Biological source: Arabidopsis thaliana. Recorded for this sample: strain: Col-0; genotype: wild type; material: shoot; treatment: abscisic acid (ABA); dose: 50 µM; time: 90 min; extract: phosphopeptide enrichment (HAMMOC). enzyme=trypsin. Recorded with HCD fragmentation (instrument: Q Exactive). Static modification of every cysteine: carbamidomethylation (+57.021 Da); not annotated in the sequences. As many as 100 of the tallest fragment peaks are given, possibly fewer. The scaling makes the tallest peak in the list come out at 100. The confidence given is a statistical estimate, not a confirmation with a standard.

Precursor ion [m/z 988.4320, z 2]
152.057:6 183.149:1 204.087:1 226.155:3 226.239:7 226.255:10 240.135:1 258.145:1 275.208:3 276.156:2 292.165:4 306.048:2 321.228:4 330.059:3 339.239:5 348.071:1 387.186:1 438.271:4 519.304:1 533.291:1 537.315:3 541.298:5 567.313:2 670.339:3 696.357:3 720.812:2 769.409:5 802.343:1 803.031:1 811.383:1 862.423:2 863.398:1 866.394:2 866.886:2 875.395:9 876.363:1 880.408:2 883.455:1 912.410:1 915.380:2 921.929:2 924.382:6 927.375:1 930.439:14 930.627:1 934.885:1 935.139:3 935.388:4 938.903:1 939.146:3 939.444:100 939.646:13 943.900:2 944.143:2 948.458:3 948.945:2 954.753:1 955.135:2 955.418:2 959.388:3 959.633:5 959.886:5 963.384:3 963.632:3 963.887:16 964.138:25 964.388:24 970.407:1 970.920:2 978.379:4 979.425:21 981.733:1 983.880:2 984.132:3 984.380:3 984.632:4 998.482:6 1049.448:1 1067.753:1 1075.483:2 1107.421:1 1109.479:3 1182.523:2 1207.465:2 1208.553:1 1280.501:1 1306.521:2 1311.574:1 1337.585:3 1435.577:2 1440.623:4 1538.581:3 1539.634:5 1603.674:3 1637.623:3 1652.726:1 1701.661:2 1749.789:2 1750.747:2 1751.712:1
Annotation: 226.155 b(2), 275.208 y(2), 292.165 int(YK), 321.228 b(3)-H2O, 339.239 b(3), 438.271 y(3), 541.298 b(5), 567.313 y(4), 670.339 b(6), 696.357 y(5), 720.812 b(13)-H3PO4++, 769.409 b(7), 802.343 b(14)-H3PO4++, 811.383 y(6), 866.394 b(15)-H3PO4++, 875.395 y(15)-H3PO4++, 880.408 y(7)-H3PO4, 883.455 b(8), 915.380 b(15)++, 924.382 y(15)++, 939.444 p-H3PO4++, 978.379 y(7), 979.425 p-H2O++, 998.482 b(9), 1109.479 y(9)-H3PO4, 1182.523 b(11)-H3PO4, 1207.465 y(9), 1208.553 y(10)-H3PO4, 1280.501 b(11), 1306.521 y(10), 1311.574 b(12)-H3PO4, 1337.585 y(11)-H3PO4, 1435.577 y(11), 1440.623 b(13)-H3PO4, 1538.581 b(13), 1539.634 y(13)-H3PO4, 1603.674 b(14)-H3PO4, 1637.623 y(13), 1652.726 y(14)-H3PO4, 1701.661 b(14), 1749.789 y(15)-H3PO4
Match: KPISDEVNDS[Phospho]DEEYKK, 0.99
Formula: C80H127N20O36P
Precursor mass error: +1.8 ppm
Matched intensity: 52%
Backbone bonds with an ion: 14 of 15
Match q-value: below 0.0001